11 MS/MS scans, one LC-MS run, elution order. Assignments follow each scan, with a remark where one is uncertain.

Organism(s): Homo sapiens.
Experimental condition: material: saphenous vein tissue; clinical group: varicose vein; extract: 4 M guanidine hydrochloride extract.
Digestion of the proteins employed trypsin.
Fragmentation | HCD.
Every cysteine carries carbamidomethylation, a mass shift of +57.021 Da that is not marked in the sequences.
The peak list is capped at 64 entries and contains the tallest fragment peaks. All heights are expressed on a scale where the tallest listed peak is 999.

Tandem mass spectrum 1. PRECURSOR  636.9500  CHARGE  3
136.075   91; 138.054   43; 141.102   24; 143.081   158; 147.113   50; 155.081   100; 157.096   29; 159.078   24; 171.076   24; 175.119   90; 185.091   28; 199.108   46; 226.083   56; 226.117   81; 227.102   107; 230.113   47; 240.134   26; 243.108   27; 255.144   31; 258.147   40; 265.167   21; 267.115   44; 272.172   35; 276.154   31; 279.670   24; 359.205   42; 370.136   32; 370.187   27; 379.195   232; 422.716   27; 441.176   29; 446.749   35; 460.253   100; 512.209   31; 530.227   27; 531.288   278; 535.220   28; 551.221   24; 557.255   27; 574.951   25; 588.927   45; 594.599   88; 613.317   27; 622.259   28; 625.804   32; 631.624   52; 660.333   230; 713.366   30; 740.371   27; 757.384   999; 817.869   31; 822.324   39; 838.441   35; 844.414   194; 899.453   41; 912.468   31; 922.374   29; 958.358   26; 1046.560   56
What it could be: {"AASDGQYENQSPEATSPR as its M+1 isotope": 0.85}
Chemical formula: C77H118N24O33
Bond coverage: 11 of 17
Taxon: Homo sapiens
Precursor neutral mass: 1907.828 Da (M+1 peak)
Stretches of unproven order: D4-E8, N9-Q10
Fragment annotation:
ion	m/z
y7	757.38
y5	531.29
y7^2	379.20
y6	660.33
y8	844.41
b2	143.08
internal PE	227.10
y4	460.25
imm Y	136.08
y1	175.12
b3	230.11
internal PE-CO	199.11
y3	359.21
b8	822.32
y2	272.17
b6-H2O	512.21
y2-NH3	255.14
internal SP-CO	157.10
internal SP	185.09
y7-H2O^2	370.19
y8^2	422.72
internal NQ	243.11
internal AS	159.08

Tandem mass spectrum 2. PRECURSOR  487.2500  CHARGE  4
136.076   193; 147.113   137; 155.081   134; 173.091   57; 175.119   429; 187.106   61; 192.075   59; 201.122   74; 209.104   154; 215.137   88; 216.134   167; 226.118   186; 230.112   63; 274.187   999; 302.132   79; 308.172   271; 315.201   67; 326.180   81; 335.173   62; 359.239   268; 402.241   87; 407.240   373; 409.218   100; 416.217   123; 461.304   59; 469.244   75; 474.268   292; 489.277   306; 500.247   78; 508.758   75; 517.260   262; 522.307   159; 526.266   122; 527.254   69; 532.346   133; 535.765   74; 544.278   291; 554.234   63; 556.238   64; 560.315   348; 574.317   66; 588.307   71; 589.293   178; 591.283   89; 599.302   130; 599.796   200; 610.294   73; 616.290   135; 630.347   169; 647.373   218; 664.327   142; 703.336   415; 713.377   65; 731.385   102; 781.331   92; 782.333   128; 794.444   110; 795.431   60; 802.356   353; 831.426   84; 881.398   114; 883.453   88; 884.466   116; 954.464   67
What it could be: {"SKVSDLTQAANKNN(deam)DALR": 0.60, "SKVSDLTQAANKN(deam)NDALR": 0.25}
Positional isomers that this scan does not fully resolve.
Taxon: Homo sapiens
Precursor neutral mass: 1944.971 Da
Fragment annotation for the first candidate:
ion	m/z
y1	175.12
y6	703.34
y4	474.27
y10^2	544.28
y3	359.24
b5	517.26
y11-NH3^2	599.80
y5	589.29
b6	630.35
b2	216.13
y11-H2O^2	599.30
y7^2	416.22
b7	731.39
b4	402.24
y7	831.43
internal VSD	302.13
y9-NH3^2	500.25
y9^2	508.76
y10-NH3^2	535.77
b3	315.20
b7-H2O	713.38

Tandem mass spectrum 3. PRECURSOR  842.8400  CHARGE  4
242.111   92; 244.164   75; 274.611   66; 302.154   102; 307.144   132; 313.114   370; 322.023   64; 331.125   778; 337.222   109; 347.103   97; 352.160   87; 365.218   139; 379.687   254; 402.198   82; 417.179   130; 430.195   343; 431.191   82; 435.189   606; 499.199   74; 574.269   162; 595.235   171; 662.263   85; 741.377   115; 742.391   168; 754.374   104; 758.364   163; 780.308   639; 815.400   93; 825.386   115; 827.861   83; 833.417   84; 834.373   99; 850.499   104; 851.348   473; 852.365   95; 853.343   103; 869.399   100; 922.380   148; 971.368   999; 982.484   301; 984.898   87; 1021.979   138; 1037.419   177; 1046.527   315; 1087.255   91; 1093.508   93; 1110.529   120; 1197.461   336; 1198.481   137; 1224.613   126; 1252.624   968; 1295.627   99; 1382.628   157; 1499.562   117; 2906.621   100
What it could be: {"DSQVPGPIGCNCDPQ(deam)GSVSSQCDAAGQCQCK": 0.55, "DSQVPGPIGCN(deam)CDPQGSVSSQCDAAGQCQCK": 0.15, "DSQVPGPIGCNCDPQGSVSSQ(deam)CDAAGQCQCK": 0.10}
Positional isomers that this scan does not fully resolve.
Taxon: Homo sapiens
Precursor neutral mass: 3367.331 Da
Fragment annotation for the first candidate:
ion	m/z
b3	331.13
y6	780.31
y7	851.35
b3-H2O	313.11
b4	430.20
y10	1197.46
y9	1037.42
y4	595.24
y8	922.38
internal PGPI	365.22
y2	307.14
y13	1499.56
internal CDA	347.10
y18^2	984.90
b9-H2O	833.42
a4	402.20

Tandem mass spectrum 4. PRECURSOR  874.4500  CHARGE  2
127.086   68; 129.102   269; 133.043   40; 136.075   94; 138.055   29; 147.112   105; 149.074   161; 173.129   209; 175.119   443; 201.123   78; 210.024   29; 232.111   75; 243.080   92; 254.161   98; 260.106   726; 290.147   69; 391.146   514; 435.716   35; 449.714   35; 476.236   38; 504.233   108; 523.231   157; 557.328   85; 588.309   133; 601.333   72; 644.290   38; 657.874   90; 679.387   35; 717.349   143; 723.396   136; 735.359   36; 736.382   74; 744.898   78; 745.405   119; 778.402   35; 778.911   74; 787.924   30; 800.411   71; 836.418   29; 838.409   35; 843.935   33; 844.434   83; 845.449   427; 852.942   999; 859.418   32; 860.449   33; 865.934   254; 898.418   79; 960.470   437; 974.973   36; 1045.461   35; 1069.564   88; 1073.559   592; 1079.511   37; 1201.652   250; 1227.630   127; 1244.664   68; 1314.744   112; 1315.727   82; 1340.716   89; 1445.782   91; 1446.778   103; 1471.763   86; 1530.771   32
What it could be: {"MQMLK(carb)LDKENAIDR": 0.45, "(carb)-MQMLKLDKENAIDR": 0.25, "(carb)-MQMLKLDKENALDR": 0.25}
Precursor neutral mass: 1746.885 Da
Fragment annotation for the first candidate:
ion	m/z
b2	260.11
y9	1073.56
b3	391.15
y1	175.12
y8	960.47
y7	845.45
parent-NH3^2	865.93
y6	717.35
y5	588.31
y10-NH3	1227.63
y12^2+i	745.41
b4	504.23
b2-NH3	243.08
y11-NH3	1340.72
y12-NH3	1471.76
y12^2	744.90
a2	232.11
y12-NH3^2	736.38
y13-NH3^2	800.41
y2	290.15
y10	1244.66
a4	476.24
y11^2	679.39

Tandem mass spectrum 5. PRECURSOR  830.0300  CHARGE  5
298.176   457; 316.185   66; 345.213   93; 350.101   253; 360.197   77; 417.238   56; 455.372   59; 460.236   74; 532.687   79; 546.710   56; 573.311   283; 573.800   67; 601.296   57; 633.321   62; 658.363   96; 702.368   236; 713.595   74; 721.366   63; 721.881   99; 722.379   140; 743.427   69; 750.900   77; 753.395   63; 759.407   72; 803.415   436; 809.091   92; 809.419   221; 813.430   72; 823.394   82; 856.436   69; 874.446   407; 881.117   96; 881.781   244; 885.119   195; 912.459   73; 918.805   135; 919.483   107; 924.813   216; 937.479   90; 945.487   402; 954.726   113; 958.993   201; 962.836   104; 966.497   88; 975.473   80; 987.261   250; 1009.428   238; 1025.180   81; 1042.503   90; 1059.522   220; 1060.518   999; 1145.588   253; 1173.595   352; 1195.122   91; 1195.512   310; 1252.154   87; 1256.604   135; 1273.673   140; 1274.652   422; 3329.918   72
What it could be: {"TTLTGLRPGTEYGIGVSAVKEDKESNPATIN(deam)AATELDTPK": 0.85}
Chemical formula: C178H293N47O66
Bond coverage: 15 of 39
Taxon: Homo sapiens
Precursor neutral mass: 4145.114 Da
Stretches of unproven order: T1-L3, G5-R7, P8-G15, V16-E24, S25-N26, P27-A28, E35-L36, T38-K40
Fragment annotation:
ion	m/z
y10	1060.52
b3-H2O	298.18
y7	803.42
y12	1274.65
y8	874.45
y9	945.49
y11	1173.60
y6	702.37
b14-NH3^2	722.38
y24-H2O^2	1256.60
y14^2	721.88
y3	345.21
y10-H2O	1042.50
b24^2	1252.15
b15-NH3^2	750.90
y4	460.24
b15^2	759.41
y8-H2O	856.44
b7	743.43
b3	316.19
b4	417.24

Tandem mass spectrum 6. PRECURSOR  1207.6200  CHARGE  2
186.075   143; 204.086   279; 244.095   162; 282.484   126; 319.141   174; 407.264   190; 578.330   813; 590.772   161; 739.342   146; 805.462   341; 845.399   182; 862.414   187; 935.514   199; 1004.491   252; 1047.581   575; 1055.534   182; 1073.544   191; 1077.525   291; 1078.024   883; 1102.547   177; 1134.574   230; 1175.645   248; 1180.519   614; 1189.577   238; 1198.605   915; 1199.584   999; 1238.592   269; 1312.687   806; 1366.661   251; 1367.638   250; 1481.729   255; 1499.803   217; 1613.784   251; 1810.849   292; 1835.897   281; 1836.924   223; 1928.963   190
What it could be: {"KINESTQNWHQLENIGNFIK as its M+1 isotope": 0.90}
Chemical formula: C107H165N31O33
Bond coverage: 8 of 19
Taxon: Homo sapiens
Precursor neutral mass: 2413.225 Da (M+1 peak)
Stretches of unproven order: K1-E4, S5-W9, L12-E13, N14-I15, G16-N17, I19-K20
Fragment annotation:
ion	m/z
parent-NH3^2	1198.61
y18-NH3^2	1078.02
y5	578.33
y11	1312.69
y9	1047.58
y7	805.46
b18^2	1077.53
b15	1835.90
b10	1238.59
y12-NH3	1481.73
b11	1366.66
y10	1175.65
y19-NH3^2	1134.57
y16	1928.96
y3	407.26
y14-NH3^2	862.41
internal GNF	319.14
internal NE	244.10

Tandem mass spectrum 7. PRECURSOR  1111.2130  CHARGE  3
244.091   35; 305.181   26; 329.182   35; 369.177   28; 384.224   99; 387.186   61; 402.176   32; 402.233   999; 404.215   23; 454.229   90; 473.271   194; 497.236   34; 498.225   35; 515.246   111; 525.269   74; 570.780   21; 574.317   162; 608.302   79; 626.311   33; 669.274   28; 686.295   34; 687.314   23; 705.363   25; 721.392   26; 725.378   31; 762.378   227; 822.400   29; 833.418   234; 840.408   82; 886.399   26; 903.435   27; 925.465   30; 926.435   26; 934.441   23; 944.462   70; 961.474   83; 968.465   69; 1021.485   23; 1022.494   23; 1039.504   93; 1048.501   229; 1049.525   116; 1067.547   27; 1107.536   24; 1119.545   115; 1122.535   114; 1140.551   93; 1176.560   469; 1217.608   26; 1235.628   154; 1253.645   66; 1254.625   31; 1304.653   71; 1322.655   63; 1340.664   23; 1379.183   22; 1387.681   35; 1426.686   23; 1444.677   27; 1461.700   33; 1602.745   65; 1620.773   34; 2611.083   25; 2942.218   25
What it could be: {"LGTDQPLDQATISLQMGTNK(carb)GASQAGMTAPGTK": 0.99}
Chemical formula: C137H231N41O51S2
Bond coverage: 21 of 32
Taxon: Homo sapiens
Precursor neutral mass: 3330.617 Da
Stretches of unproven order: L1-D4, P6-L7, L14-T18, N19-K20, G31-K33
Fragment annotation:
ion	m/z
y4	402.23
y13	1176.56
y9	833.42
y11	1048.50
y8	762.38
y5	473.27
y6	574.32
b12-H2O	1235.63
y12	1119.55
b11-H2O	1122.54
b5	515.25
y4-H2O	384.22
b11	1140.55
b10	1039.50
internal DQPL	454.23
y10	961.47
b8	840.41
b9	968.47
b12	1253.65
y17-NH3	1602.75
b13-H2O	1322.66
b4	387.19
internal DQ	244.09
internal SLQ	329.18
b5-H2O	497.24
internal PLDQAT	626.31
y15	1461.70
b7	725.38
b8-H2O	822.40
b4-H2O	369.18
y15-NH3	1444.68
y3	305.18
y7	705.36
b13	1340.66
b10-H2O+i	1022.49
b10-H2O	1021.49

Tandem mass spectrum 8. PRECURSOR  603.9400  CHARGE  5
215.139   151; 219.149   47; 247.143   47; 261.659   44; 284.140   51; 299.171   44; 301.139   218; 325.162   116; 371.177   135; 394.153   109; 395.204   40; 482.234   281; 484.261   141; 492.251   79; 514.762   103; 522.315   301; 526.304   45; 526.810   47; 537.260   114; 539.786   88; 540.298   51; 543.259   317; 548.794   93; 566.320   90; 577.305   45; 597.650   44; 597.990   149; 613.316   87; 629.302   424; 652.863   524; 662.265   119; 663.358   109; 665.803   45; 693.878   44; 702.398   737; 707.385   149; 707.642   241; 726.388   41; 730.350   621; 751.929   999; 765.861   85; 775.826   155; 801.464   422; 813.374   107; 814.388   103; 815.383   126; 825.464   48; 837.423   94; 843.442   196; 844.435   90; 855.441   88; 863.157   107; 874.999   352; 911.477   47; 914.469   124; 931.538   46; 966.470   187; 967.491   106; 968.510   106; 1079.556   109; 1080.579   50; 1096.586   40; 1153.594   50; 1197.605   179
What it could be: {"AVQEAQRAGIEIFVVVVGRQVNEPHIR as its M+1 isotope": 0.90}
Chemical formula: C133H220N42O38
Bond coverage: 10 of 26
Taxon: Homo sapiens
Precursor neutral mass: 3014.664 Da (M+1 peak)
Stretches of unproven order: A1-Q3, A5-G9, I10-E11, V17-E23, P24-R27
Fragment annotation:
ion	m/z
y13^2	751.93
y12^2	702.40
y11^2	652.86
y14^2	801.46
y15^2	875.00
y4	522.32
b13^2	707.39
y23^3	863.16
b8-NH3	837.42
b11	1153.59
internal FV-CO	219.15
internal FV	247.14
b9	911.48
y16^2	931.54
b11^2	577.31
y12-NH3^2	693.88
y4^2	261.66
b3	299.17

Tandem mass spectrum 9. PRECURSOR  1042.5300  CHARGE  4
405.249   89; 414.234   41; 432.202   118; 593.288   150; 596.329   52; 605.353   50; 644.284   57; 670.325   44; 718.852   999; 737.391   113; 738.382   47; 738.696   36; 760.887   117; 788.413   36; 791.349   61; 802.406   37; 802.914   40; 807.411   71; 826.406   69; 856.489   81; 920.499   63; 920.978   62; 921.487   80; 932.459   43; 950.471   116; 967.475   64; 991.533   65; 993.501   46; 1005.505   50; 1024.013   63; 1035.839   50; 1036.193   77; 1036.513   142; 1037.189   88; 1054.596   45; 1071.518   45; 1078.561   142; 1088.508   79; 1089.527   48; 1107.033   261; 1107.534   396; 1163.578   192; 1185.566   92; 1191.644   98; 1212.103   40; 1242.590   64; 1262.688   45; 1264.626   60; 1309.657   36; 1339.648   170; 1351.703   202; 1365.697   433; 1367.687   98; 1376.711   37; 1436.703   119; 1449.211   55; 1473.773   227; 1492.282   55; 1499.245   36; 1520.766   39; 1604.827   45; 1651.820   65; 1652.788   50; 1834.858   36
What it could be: {"PRPRPTPSFPQPDEPAEPTDLPPPLPPGPPSIFPDCPR as its M+1 isotope": 0.90}
Chemical formula: C190H285N49O55S
Bond coverage: 13 of 37
Taxon: Homo sapiens
Precursor neutral mass: 4166.091 Da (M+1 peak)
Stretches of unproven order: P1-D13, E14-E17, P18-D20, P23-L25, P30-I32, P34-D35, C36-R38
Fragment annotation:
ion	m/z
y13^2	718.85
b25^2	1365.70
b20^2+i	1107.53
b20^2	1107.03
b13	1473.77
b21^2	1163.58
y12	1339.65
y10^2	593.29
y13	1436.70
y3	432.20
b17^2	950.47
b13^2	737.39
y10	1185.57
internal LPPP	405.25
y17^2+i	921.49
y9	1088.51
y11	1242.59
y17^2	920.98
y6	791.35
y5	644.28
y12^2	670.33
b22^2	1212.10

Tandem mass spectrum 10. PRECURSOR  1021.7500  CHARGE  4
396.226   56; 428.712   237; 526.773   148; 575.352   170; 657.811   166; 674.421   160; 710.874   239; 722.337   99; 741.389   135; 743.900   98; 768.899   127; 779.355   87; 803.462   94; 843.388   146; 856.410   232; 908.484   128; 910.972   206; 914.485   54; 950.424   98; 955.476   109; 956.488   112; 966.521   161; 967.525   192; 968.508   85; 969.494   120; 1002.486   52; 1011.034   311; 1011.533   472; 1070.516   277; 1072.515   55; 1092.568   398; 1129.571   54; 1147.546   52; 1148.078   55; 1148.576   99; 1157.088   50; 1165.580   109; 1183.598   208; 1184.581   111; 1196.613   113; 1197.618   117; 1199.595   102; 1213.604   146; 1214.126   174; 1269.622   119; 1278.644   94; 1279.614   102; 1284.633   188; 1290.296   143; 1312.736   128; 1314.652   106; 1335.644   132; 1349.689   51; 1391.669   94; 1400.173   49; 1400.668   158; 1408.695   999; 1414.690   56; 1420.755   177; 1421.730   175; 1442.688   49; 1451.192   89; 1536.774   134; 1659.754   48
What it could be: {"DVPGDRTTIDLTEDENQYSIGNLKPDTEYEVSLISR as its M+1 isotope": 0.90}
Chemical formula: C174H276N46O67
Bond coverage: 19 of 35
Taxon: Homo sapiens
Precursor neutral mass: 4082.971 Da (M+1 peak)
Stretches of unproven order: D1-V2, P3-R6, T7-I9, D14-E15, N16-Q17, G21-L23, P25-D26, T27-E28, S32-R36
Fragment annotation:
ion	m/z
y12	1408.70
y18^2+i	1011.53
y19^2	1092.57
y18^2	1011.03
b10	1070.52
b11	1183.60
y16^2	910.97
y17^2	967.53
b12	1284.63
y5	575.35
y8	966.52
y6	674.42
y24^2+i	1400.67
y21^2	1213.60
y34^3	1290.30
y13	1536.77
y23^2	1335.64
y13^2	768.90
y22-NH3^2	1269.62
y10+i	1197.62
y10	1196.61
b9+i	956.49
b9	955.48
b11-H2O	1165.58
y30^3	1148.58
b17^2	950.42
y7	803.46
y12-NH3	1391.67
y20-NH3^2	1148.08
y24^2	1400.17

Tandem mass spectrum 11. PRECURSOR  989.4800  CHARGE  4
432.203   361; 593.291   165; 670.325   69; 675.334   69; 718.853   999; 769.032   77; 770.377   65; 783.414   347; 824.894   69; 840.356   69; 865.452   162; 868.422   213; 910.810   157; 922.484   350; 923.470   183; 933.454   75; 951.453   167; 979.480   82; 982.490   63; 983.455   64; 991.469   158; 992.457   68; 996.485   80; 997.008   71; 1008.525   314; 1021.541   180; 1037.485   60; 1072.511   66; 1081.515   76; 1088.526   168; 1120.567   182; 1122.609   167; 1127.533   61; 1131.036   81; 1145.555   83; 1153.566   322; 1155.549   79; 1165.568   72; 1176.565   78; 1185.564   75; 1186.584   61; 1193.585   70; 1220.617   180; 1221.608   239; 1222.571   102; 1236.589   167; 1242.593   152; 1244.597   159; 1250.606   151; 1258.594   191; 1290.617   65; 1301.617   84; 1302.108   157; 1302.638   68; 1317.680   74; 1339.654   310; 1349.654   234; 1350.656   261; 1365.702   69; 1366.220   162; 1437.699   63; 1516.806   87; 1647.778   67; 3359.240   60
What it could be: {"(ac)-PRPTPSFPQPDEPAEPTDLPPPLPPGPPSIFPDCPR": 0.60}
Precursor neutral mass: 3953.891 Da
Fragment annotation:
ion	m/z
y13^2	718.85
y3	432.20
b8	922.48
y12	1339.65
y9	1088.53
y10^2	593.29
b11-H2O	1244.60
y8	991.47
y11	1242.59
y10	1185.56
y12^2	670.33
b18-H2O^2	992.46